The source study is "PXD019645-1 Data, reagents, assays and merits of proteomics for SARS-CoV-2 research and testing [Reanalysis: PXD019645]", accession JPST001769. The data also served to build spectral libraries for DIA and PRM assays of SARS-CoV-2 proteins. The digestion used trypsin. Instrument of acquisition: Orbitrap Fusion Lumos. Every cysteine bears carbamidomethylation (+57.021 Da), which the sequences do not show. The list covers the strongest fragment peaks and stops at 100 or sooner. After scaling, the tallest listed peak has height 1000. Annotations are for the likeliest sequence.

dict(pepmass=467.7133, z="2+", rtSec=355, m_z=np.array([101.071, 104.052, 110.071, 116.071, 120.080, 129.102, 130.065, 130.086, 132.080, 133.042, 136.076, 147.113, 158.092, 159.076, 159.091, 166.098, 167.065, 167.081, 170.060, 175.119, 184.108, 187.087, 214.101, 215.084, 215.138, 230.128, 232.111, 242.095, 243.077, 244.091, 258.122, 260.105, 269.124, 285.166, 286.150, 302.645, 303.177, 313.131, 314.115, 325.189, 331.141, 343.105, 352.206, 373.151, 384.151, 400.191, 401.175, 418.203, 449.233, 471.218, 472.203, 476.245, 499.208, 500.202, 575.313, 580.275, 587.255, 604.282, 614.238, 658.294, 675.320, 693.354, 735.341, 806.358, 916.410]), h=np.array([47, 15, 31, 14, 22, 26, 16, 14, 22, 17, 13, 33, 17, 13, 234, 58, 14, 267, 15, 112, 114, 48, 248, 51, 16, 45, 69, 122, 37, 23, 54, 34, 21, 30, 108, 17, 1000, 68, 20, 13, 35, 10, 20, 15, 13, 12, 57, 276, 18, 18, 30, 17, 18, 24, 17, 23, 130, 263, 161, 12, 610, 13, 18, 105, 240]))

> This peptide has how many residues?
Number of residues: 7.

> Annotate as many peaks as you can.
175.119: y1 +R
303.177: y2 +Q
418.203: y3 +D
604.282: y4 +W
302.645: y4^2
675.320: y5 +A
806.358: y6 +M
260.105: b2 +QM
331.141: b3 +A
158.092: y1-17
285.166: y2-18
286.150: y2-17
400.191: y3-18
401.175: y3-17
587.255: y4-17
658.294: y5-17
242.095: b2-18
243.077: b2-17
313.131: b3-18
314.115: b3-17
499.208: b4-18
614.238: b5-18
101.071: a1
232.111: a2
230.128: AW-28 internal
244.091: DQ internal
258.122: AW internal
373.151: AWD internal
104.052: Imm-M
159.091: Imm-W

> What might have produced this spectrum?
QMAWDQR
Reliability: high

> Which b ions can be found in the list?
b2 and b3.

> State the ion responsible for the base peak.
The signal at m/z 303.177 is annotated y2: the last 2 residues (QR), charge 1+.